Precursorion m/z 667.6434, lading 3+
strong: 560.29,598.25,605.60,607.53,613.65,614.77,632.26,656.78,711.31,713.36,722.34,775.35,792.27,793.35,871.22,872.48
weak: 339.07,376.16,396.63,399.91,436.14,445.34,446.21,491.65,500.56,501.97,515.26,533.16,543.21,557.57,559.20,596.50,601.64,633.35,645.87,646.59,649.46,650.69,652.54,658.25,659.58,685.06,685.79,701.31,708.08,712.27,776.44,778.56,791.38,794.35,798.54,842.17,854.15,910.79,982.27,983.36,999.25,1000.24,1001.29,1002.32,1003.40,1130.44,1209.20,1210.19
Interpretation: [+229.1629]-TDSVC[+57.0215]PLQC[+57.0215]PAHSHY
Match confidence: confident, 99%
Theoretical neutral mass: 1999.9083 Da
Intensity explained: 48%
Bond coverage: 11 of 14
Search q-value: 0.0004
Taxon: Mus musculus
Precursor neutral mass: 1999.908 Da
Order not shown by the fragments: T1-D2, P6-L7, P10-A11
Assigned peaks:
436.14 y7^2+
500.56 y8^2+
501.97 b7^2+
515.26 b3-H2O
533.16 b3
543.21 y4
605.60 y10^2+
607.53 b14^3+
632.26 b4
633.35 b4 M+1
645.87 b9^2+
711.31 y6
712.27 y6 M+1
778.56 y13^2+
792.27 b5
793.35 b5 M+1
798.54 b12^2+
842.17 b13^2+
871.22 y7
910.79 b14^2+
999.25 y8
1002.32 b7
1003.40 b7 M+1
1130.44 b8

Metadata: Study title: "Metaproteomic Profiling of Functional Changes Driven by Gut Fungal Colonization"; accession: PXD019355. The sample was taken from Mus musculus. Experimental condition: material: jejunal tissue. Proteins were cut into peptides with trypsin. Spectra from Orbitrap Fusion Lumos, fragmentation method CID. Low-resolution MS/MS; allow 0.5 m/z on fragment masses.